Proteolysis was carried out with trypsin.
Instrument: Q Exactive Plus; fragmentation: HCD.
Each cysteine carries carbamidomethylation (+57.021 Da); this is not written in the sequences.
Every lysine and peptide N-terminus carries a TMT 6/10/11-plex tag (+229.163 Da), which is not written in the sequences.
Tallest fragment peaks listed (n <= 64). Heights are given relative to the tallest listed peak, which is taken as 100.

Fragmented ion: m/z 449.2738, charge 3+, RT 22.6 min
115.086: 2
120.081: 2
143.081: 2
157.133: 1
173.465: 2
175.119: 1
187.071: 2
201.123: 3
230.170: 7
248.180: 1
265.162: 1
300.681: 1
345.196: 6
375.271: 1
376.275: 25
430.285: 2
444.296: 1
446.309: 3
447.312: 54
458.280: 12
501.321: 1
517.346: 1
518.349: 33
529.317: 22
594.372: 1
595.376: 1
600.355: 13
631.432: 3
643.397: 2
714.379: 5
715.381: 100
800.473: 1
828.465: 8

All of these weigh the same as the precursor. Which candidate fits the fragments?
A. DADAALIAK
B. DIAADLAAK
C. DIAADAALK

(B)

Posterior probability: 0.99
Identified fragments:
y1+ 376.275
y2+ 447.312
y3+ 518.349
y4+ 631.432
b1+ 345.196
b2+ 458.280
b3+ 529.317
b4+ 600.355
b5+ 715.381
b6+ 828.465
y6-NH3+ 800.473
a2+ 430.285
internal AA-CO 115.086
internal AA 143.081
internal AD 187.071
tag ion 230.170